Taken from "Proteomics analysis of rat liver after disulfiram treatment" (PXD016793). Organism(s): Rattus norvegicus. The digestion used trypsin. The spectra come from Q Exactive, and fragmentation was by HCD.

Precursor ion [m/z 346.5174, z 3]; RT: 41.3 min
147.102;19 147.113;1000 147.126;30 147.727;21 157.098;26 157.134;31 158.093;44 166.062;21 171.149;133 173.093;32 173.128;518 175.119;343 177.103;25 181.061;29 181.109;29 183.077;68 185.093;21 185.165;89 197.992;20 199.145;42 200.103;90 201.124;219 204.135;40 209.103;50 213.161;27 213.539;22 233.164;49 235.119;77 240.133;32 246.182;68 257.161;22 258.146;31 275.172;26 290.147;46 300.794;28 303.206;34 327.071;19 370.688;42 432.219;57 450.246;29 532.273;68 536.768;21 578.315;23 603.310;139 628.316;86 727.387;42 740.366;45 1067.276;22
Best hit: LSPHALEDR, probability 0.99
Error: +0.2 ppm
Share of listed intensity explained: 38%
Taxon: Rattus norvegicus
Measured neutral mass: 1036.530 Da
Assignments:
175.119 y1 +R
290.147 y2 +D
532.273 y4 +LE
603.310 y5 +A
740.366 y6 +H
370.688 y6(2+)
201.124 b2 +LS
432.219 b8(2+)
158.093 y1-17
173.128 a2